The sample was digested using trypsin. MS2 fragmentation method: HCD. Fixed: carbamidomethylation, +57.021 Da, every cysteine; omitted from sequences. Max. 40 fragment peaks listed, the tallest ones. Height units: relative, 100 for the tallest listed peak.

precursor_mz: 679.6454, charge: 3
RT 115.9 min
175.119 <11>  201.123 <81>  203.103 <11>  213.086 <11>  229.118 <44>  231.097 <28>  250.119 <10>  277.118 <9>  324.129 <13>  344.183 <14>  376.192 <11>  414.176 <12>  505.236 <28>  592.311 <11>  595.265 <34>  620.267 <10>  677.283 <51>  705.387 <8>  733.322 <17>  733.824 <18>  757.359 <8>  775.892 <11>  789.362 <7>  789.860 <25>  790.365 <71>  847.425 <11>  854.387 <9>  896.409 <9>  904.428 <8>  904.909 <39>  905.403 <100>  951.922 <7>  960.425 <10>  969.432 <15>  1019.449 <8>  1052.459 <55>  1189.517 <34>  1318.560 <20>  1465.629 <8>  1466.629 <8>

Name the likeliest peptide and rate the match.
{"VETELFEHFDIGDENSR": 0.99}

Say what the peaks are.
y1 = 175.119, a2 = 201.123, int. ET-CO = 203.103, int. ET-H2O = 213.086, b2 = 229.118, int. ET = 231.097, int. FE = 277.118, int. TEL = 344.183, y3 = 376.192, int. FEH = 414.176, y4 = 505.236, y10(2+) = 595.265, y5 = 620.267, y6 = 677.283, y12(2+) = 733.322, y12(2+) 13C = 733.824, y13(2+) = 789.860, y7 = 790.365, y14(2+) = 854.387, y15-NH3(2+) = 896.409, y15(2+) = 904.909, y8 = 905.403, y16-H2O(2+) = 960.425, y16(2+) = 969.432, y9 = 1052.459, y10 = 1189.517, y11 = 1318.560, y12 = 1465.629, y12 13C = 1466.629

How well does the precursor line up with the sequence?
The calculated m/z comes out at 679.6447, for an error of +1.0 ppm.

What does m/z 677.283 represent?
mz=677.283; ion=y6; description=the last 6 residues (GDENSR), charge 1+

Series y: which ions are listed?
y1, y3, y4, y5, y6, y7, y8, y9, y10, y11, y12, y13, y14, y15 and y16.

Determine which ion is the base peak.
For m/z 905.403, the assignment is y8: the last 8 residues (DIGDENSR), charge 1+.